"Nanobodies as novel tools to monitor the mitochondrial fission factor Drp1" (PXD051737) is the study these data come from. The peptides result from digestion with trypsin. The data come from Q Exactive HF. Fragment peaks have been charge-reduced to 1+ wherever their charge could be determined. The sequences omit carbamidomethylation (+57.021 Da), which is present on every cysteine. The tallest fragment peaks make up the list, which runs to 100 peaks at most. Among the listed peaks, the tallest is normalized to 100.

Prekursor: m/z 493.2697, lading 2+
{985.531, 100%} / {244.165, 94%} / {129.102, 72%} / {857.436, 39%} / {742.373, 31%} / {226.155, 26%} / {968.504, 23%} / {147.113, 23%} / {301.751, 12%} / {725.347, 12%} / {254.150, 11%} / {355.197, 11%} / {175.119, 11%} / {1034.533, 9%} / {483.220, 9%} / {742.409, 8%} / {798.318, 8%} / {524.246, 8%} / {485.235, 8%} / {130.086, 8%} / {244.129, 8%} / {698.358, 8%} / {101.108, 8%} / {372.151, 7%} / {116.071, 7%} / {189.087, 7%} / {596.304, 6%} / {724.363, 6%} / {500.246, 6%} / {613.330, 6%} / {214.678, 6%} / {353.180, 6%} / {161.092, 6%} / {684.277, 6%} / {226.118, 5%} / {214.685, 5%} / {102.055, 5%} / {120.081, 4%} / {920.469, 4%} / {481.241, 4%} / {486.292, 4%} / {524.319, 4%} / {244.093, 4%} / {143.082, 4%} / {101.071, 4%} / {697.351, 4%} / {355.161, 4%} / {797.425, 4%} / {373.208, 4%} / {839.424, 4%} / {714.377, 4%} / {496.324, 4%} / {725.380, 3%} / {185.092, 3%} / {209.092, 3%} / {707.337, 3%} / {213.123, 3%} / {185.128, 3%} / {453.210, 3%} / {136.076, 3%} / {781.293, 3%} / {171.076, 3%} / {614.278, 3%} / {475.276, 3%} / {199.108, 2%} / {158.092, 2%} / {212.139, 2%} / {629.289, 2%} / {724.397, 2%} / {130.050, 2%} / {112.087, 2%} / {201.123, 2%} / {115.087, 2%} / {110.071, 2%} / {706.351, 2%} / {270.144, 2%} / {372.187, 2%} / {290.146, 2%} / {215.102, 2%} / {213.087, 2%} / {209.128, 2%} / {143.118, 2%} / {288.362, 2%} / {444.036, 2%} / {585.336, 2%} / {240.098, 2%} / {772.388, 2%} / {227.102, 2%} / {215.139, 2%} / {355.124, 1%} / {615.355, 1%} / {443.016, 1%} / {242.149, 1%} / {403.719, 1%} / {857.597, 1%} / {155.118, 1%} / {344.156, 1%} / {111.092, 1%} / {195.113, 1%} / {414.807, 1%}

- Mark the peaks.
  147.113 -> y_1, 244.165 -> y_2, 373.208 -> y_3, 486.292 -> y_4, 742.409 -> y_6, 857.436 -> y_7, 244.129 -> b_2, 372.187 -> b_3, 500.246 -> b_4, 613.330 -> b_5, 742.373 -> b_6, 839.424 -> b_7, 129.102 -> y_1-H2O, 130.086 -> y_1-NH3, 226.155 -> y_2-H2O, 355.197 -> y_3-H2O, 724.397 -> y_6-H2O, 725.380 -> y_6-NH3, 226.118 -> b_2-H2O, 227.102 -> b_2-NH3, 355.161 -> b_3-NH3, 483.220 -> b_4-NH3, 596.304 -> b_5-NH3, 724.363 -> b_6-H2O, 725.347 -> b_6-NH3, 101.108 -> a_1, 585.336 -> a_5, 714.377 -> a_6, 985.531 -> prec, 372.151 -> int DQQ, 485.235 -> int DQQL, 101.071 -> imm Q, 102.055 -> imm E

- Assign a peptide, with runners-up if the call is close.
  KDQQLEPK (99%)

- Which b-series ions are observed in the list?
  b2, b3, b4, b5, b6 and b7.

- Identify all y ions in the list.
  y1, y2, y3, y4, y6 and y7.